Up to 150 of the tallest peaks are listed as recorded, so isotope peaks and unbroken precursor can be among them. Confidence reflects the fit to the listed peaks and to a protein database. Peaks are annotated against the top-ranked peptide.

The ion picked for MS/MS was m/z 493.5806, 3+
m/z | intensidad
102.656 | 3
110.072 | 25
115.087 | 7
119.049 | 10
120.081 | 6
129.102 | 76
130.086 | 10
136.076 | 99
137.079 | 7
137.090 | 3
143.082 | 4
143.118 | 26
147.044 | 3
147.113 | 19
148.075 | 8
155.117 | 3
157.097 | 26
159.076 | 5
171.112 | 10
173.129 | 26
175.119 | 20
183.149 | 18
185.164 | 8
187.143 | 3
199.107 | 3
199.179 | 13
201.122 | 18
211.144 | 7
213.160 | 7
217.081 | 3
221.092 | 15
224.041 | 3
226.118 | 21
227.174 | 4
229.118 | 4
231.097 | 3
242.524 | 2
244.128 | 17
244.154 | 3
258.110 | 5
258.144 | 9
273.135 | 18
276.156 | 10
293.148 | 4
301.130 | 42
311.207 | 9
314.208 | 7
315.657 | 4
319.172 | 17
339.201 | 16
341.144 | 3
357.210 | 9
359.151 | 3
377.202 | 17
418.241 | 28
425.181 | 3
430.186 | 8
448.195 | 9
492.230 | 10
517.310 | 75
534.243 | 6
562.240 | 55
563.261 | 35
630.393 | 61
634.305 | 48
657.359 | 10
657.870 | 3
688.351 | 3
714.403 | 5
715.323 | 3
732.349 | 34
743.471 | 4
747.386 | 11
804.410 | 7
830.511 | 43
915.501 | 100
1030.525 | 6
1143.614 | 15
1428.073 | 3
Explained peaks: 110.072 is immonium H, 120.081 is immonium F, 129.102 is y1-H2O, 130.086 is y1-NH3, 136.076 is immonium Y, 137.079 is immonium Y 13C, 147.113 is y1, 258.110 is int(AAD), 258.144 is y2-H2O, 273.135 is a2, 276.156 is y2, 301.130 is b2, 377.202 is y3, 425.181 is int(YFN), 430.186 is b3-H2O, 448.195 is b3, 534.243 is a4, 562.240 is b4, 563.261 is y5, 634.305 is y6, 715.323 is b6-NH3, 732.349 is b6, 747.386 is y7, 804.410 is y8
Ranked matches:
1. HYFNIGIAADTEK (99%)
Modified residues: none; Molecular formula: C67H99N17O21; Calculated mass: 1477.7201 Da; Explained intensity: 43%; Protein's organism: Bacillus subtilis; Precursor neutral mass: 1477.720 Da; Stretches of unproven order: H1-Y2, A9-D10

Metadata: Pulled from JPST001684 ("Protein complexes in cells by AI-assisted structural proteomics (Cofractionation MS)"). Species sampled: Bacillus subtilis subsp. subtilis str. 168. Recorded for this sample: strain: 168. The protease used was trypsin. MS used: Q Exactive.